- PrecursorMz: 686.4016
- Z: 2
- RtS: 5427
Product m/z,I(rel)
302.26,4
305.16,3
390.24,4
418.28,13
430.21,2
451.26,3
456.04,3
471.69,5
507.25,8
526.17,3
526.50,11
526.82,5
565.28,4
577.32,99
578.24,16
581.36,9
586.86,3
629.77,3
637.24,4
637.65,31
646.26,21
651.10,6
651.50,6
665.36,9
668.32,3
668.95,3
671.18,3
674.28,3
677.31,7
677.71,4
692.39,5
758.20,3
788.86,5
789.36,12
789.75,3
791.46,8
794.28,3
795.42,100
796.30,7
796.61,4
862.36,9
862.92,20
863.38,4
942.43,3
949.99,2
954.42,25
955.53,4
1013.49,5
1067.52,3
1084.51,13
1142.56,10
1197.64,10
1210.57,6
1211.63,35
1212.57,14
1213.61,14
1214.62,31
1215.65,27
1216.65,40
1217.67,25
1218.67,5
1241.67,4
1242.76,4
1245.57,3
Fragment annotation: 430.21 (y4); 577.32 (y5 +F); 692.39 (y6 +D); 791.46 (y7 +V); 954.42 (y8 +Y); 418.28 (b1 +[+304.2071]-L); 581.36 (b2 +Y); 795.42 (b4 +VD); 942.43 (b5 +F); 1013.49 (b6 +A); 1084.51 (b7 +A); 1197.64 (b8 +L); 674.28 (y6-H2O); 390.24 (a1); 578.24 (y5 13C); 796.30 (b4 13C); 955.53 (y8 13C)
Possible peptides:
  [+304.2071]-LYVDFAALR - 0.99
Modified residues: a TMTpro tag on the N-terminus
Monoisotopic mass: 1370.7883 Da
Mass error: +0.3 ppm
Bond coverage: 8 of 8
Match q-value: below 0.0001
Source protein: Transcriptional regulator, SARP family (KY5_2827, A0A291Q8N1)
Organism: Streptomyces formicae
Observed mass: 1370.789 Da
Stretches of unproven order: none

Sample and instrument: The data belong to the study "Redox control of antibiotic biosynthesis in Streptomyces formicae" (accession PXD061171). Organism of origin: Streptomyces formicae. Recorded for this sample: material: whole-cell biomass; medium: SFM agar; time: 5 days growth. Proteins were subjected to digestion with trypsin. These are CID spectra acquired on Orbitrap Eclipse. MS2 resolution: low (0.5 m/z tolerance).